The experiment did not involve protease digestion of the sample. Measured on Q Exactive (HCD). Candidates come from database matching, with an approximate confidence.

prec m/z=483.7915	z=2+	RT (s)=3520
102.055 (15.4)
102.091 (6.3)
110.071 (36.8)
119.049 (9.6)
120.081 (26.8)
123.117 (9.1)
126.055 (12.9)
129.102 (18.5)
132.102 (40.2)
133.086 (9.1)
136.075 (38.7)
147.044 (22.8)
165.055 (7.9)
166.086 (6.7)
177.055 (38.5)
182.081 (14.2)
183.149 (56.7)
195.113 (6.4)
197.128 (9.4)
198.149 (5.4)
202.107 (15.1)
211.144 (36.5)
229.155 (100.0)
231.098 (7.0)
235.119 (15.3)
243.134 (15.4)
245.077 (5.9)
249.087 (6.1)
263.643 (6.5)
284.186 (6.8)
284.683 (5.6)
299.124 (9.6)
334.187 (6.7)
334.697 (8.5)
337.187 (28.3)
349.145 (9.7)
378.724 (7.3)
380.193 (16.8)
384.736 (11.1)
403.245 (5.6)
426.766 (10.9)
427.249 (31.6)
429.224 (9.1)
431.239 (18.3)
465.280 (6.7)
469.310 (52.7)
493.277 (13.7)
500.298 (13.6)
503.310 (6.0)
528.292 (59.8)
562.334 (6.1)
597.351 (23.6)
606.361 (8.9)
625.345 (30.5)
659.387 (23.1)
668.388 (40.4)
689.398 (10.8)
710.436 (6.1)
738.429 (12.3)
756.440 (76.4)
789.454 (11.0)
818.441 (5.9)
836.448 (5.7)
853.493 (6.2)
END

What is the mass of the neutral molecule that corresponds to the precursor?
M = (m/z − 1.00728) × 2 = 965.568 Da.

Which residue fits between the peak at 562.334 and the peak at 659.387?
The match is proline (P): gap 97.053, residue mass 97.053.

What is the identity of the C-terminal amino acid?
L/I, that is, leucine or isoleucine.

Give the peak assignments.
110.071 [H immonium], 132.102 [y1], 183.149 [a2], 211.144 [b2], 229.155 [y2], 334.187 [int PHV], 378.724 [y7++], 427.249 [y8++], 429.224 [int PPPH], 431.239 [int PPHV], 465.280 [y4], 528.292 [int PPPHV], 562.334 [y5], 625.345 [int PPPPHV], 659.387 [y6], 710.436 [a7], 738.429 [b7], 756.440 [y7], 853.493 [y8]

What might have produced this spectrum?
1. LPPPPHVPL [0.99]

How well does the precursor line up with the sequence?
The theoretical value, m/z 483.7922, yields a relative error of -1.4 ppm.

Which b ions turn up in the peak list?
b2 and b7.

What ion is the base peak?
You are looking at y2 at m/z 229.155, which corresponds to the last 2 residues (PL), charge 1+.